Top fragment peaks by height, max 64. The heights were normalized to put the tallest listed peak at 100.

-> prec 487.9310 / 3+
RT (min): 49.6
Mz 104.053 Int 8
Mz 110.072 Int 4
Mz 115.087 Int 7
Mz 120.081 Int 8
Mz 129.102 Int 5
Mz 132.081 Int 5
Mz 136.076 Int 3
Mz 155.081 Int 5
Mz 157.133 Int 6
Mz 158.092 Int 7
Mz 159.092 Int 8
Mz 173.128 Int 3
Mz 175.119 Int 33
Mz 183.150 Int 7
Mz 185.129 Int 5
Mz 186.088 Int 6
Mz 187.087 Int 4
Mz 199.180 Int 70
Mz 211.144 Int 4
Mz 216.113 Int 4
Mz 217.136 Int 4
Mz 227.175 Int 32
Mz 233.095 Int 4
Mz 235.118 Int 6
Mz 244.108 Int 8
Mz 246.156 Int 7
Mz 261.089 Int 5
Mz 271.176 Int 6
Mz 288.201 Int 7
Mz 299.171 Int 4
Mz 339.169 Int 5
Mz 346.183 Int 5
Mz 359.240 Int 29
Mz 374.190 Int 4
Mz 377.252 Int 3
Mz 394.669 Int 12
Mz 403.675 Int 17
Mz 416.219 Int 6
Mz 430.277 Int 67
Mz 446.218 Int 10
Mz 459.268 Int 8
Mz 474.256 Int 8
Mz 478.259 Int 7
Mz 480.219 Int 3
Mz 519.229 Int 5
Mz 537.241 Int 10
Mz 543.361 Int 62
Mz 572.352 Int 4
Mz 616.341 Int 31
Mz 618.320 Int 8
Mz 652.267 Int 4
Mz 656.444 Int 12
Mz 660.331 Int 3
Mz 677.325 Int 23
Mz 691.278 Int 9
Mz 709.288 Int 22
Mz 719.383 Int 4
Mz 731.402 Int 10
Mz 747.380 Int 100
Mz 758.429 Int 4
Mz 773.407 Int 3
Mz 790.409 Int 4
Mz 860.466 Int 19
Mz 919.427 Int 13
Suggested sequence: GDPHSASGPILAAIR, near certain
Mods: none
Molecular formula: C63H104N20O20
Calculated monoisotopic mass: 1460.7736 Da
Mass error: -1.6 ppm
Bonds covered: 8 of 14
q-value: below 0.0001
Precursor neutral mass: 1460.771 Da
Order not fixed by the main ion series: G1-S7
Interpreted peaks:
Mz 104.053 Int 8 n/a
Mz 110.072 Int 4 H immonium
Mz 115.087 Int 7 n/a
Mz 120.081 Int 8 n/a
Mz 129.102 Int 5 n/a
Mz 132.081 Int 5 n/a
Mz 136.076 Int 3 n/a
Mz 155.081 Int 5 n/a
Mz 157.133 Int 6 n/a
Mz 158.092 Int 7 y1-17
Mz 159.092 Int 8 n/a
Mz 173.128 Int 3 n/a
Mz 175.119 Int 33 y1
Mz 183.150 Int 7 n/a
Mz 185.129 Int 5 n/a
Mz 186.088 Int 6 n/a
Mz 187.087 Int 4 n/a
Mz 199.180 Int 70 n/a
Mz 211.144 Int 4 n/a
Mz 216.113 Int 4 n/a
Mz 217.136 Int 4 n/a
Mz 227.175 Int 32 n/a
Mz 233.095 Int 4 n/a
Mz 235.118 Int 6 n/a
Mz 244.108 Int 8 n/a
Mz 246.156 Int 7 n/a
Mz 261.089 Int 5 n/a
Mz 271.176 Int 6 y2-17
Mz 288.201 Int 7 y2
Mz 299.171 Int 4 n/a
Mz 339.169 Int 5 n/a
Mz 346.183 Int 5 n/a
Mz 359.240 Int 29 y3
Mz 374.190 Int 4 n/a
Mz 377.252 Int 3 y7(2+)
Mz 394.669 Int 12 b9-18(2+)
Mz 403.675 Int 17 b9(2+)
Mz 416.219 Int 6 n/a
Mz 430.277 Int 67 y4
Mz 446.218 Int 10 n/a
Mz 459.268 Int 8 n/a
Mz 474.256 Int 8 n/a
Mz 478.259 Int 7 n/a
Mz 480.219 Int 3 int PHSAS
Mz 519.229 Int 5 n/a
Mz 537.241 Int 10 int PHSASG
Mz 543.361 Int 62 y5
Mz 572.352 Int 4 n/a
Mz 616.341 Int 31 n/a
Mz 618.320 Int 8 n/a
Mz 652.267 Int 4 b7
Mz 656.444 Int 12 y6
Mz 660.331 Int 3 n/a
Mz 677.325 Int 23 n/a
Mz 691.278 Int 9 b8-18
Mz 709.288 Int 22 b8
Mz 719.383 Int 4 n/a
Mz 731.402 Int 10 n/a
Mz 747.380 Int 100 n/a
Mz 758.429 Int 4 n/a
Mz 773.407 Int 3 n/a
Mz 790.409 Int 4 n/a
Mz 860.466 Int 19 n/a
Mz 919.427 Int 13 b10

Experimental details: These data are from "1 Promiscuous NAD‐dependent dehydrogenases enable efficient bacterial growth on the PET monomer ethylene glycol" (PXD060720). The biological source of the sample is Paracoccus denitrificans SD1. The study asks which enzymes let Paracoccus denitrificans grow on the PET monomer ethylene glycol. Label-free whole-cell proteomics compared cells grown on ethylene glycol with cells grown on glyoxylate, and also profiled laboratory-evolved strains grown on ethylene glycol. Cleavage enzyme: trypsin. Note that the data were acquired on Orbitrap Exploris 480 with HCD fragmentation.